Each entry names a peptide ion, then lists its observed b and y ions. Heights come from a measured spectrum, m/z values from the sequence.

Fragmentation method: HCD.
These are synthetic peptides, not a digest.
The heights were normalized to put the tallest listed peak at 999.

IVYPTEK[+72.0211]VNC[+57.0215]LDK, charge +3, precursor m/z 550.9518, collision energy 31
147.1128 999 y1
188.1155 26 y3²⁺
213.1598 238 b2
262.1397 320 y2
374.6866 48 y6²⁺
375.2238 97 y3
376.2231 158 b3
501.7790 6 b8²⁺
535.2545 8 y4
539.2659 46 y8²⁺
703.3661 64 b6
719.8478 112 y11²⁺
748.3658 112 y6
752.8712 74 b12²⁺
903.4822 86 b7
1002.5506 9 b8
1275.6249 15 y10

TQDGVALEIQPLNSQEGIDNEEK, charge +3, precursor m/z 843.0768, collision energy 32
147.1128 503 y1
203.1026 37 y3²⁺
230.1135 414 b2
276.1554 246 y2
345.1405 370 b3
402.1619 121 b4
405.1980 144 y3
501.2303 424 b5
519.2409 582 y4
572.2675 328 b6
634.2679 736 y5
685.3515 685 b7
736.8468 726 y13²⁺
747.3519 89 y6
800.8761 38 y14²⁺
804.3734 999 y7
814.3941 819 b8
921.9395 36 y16²⁺
927.4782 100 b9
933.4160 508 y8
1055.5367 427 b10
1061.4746 192 y9
1148.5066 657 y10
1262.5496 605 y11
1375.6335 11 y12
1379.7166 24 b13
1472.6864 784 y13

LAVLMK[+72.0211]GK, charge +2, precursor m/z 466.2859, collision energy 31
147.1128 137 y1
185.1284 965 b2
204.1343 134 y2
284.1969 267 b3
324.6911 16 y5²⁺
393.2331 999 b7²⁺
397.2809 22 b4
404.2504 438 y3
528.3214 2 b5
535.2908 775 y4
648.3749 840 y5
728.4375 3 b6
747.4433 765 y6
785.4590 302 b7
818.4804 351 y7

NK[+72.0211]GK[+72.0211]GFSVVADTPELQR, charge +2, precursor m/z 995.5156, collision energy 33
175.1190 158 y1
303.1775 79 y2
315.1663 999 b2
372.1878 314 b3
416.2616 163 y3
545.3042 46 y4
572.3038 159 b4
629.3253 71 b5
642.3569 473 y5
723.3672 9 b13²⁺
743.4046 992 y6
776.3937 58 b6
858.4316 273 y7
863.4258 24 b7
929.4687 622 y8
962.4942 22 b8
1028.5371 727 y9
1127.6055 316 y10
1214.6376 624 y11
1361.7059 230 y12
1418.7274 730 y13
1618.8435 105 y14
1675.8650 398 y15

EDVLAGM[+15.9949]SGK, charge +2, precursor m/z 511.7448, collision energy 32
147.1128 193 y1
204.1343 53 y2
245.0768 710 b2
283.6338 8 y6²⁺
291.1663 171 y3
340.1758 76 y7²⁺
344.1452 272 b3
389.7100 32 y8²⁺
438.2017 59 y4
447.2235 19 y9²⁺
457.2293 31 b4
495.2232 493 y5
566.2603 999 y6
679.3444 519 y7
732.3232 10 b7
778.4128 133 y8
893.4397 75 y9

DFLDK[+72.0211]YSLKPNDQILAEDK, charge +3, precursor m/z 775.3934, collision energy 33
147.1128 128 y1
262.1397 245 y2
263.1026 632 b2
376.1867 83 b3
391.1823 95 y3
462.2195 227 y4
491.2137 58 b4
571.7880 78 y10²⁺
575.3035 266 y5
635.8355 171 y11²⁺
688.3876 73 y6
691.3297 62 b5
697.3535 24 b11²⁺
735.8936 130 y13²⁺
816.4462 113 y7
817.4252 266 y14²⁺
854.3931 21 b6
917.4833 111 y15²⁺
931.4731 79 y8
974.9968 223 y16²⁺
1031.5388 142 y17²⁺
1032.0203 209 b17²⁺
1142.5688 999 y10
1270.6637 134 y11
1383.7478 37 y12
1393.6998 45 b11
1470.7799 72 y13
1633.8431 28 y14

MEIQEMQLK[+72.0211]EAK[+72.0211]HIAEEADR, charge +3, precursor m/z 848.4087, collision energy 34
175.1190 252 y1
261.0904 999 b2
290.1459 31 y2
361.1830 118 y3
374.1744 137 b3
402.1983 7 y7²⁺
470.7278 59 y8²⁺
490.2256 158 y4
502.2330 85 b4
570.7858 33 y9²⁺
606.3044 43 y10²⁺
619.2682 149 y5
631.2756 62 b5
670.8257 73 y11²⁺
690.3053 525 y6
762.3161 16 b6
770.8837 196 y12²⁺
803.3893 327 y7
827.4258 176 y13²⁺
890.3746 10 b7
891.4550 74 y14²⁺
940.4483 569 y8
956.9753 202 y15²⁺
1003.4587 14 b8
1021.4966 155 y16²⁺
1085.5259 88 y17²⁺
1092.0216 5 b17²⁺
1140.5643 265 y9
1142.0679 43 y18²⁺
1206.5892 22 y19²⁺
1211.6014 343 y10
1340.6440 364 y11
1540.7601 246 y12
1653.8442 104 y13
1781.9028 25 y14
1912.9434 8 y15

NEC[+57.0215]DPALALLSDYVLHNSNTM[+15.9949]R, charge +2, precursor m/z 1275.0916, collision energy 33
175.1190 422 y1
244.0928 999 b2
322.1544 69 y2
423.2020 97 y3
537.2449 54 y4
624.2770 278 y5
738.3199 649 y6
875.3788 855 y7
931.9751 77 y16²⁺
988.4629 903 y8
1016.0200 500 y18²⁺
1087.5312 268 y9
1250.5946 575 y10
1365.6216 253 y11
1452.6536 796 y12
1565.7377 461 y13
1678.8218 307 y14
1749.8589 400 y15
1862.9429 82 y16

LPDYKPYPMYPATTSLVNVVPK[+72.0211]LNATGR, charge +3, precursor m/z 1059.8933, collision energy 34
175.1190 94 y1
211.1441 33 b2
232.1404 31 y2
326.1711 56 b3
333.1881 24 y3
404.2252 27 y4
464.7642 142 y8²⁺
489.2344 33 b4
514.2984 43 y9²⁺
518.2681 32 y5
617.3293 72 b5
631.3522 58 y6
877.4454 82 b7
928.5211 999 y8
1027.5895 420 y9
1105.5387 43 b9
1126.6578 86 y10
1240.7008 326 y11
1268.6021 186 b10
1339.7692 181 y12

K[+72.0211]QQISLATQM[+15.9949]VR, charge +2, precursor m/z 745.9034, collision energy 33
175.1190 201 y1
329.1819 999 b2
421.2228 42 y3
457.2405 575 b3
549.2814 92 y4
570.3246 117 b4
650.3290 202 y5
657.3566 269 b5
721.3661 330 y6
770.4407 169 b6
834.4502 133 y7
921.4822 855 y8
1034.5663 324 y9
1162.6249 514 y10
1290.6835 72 y11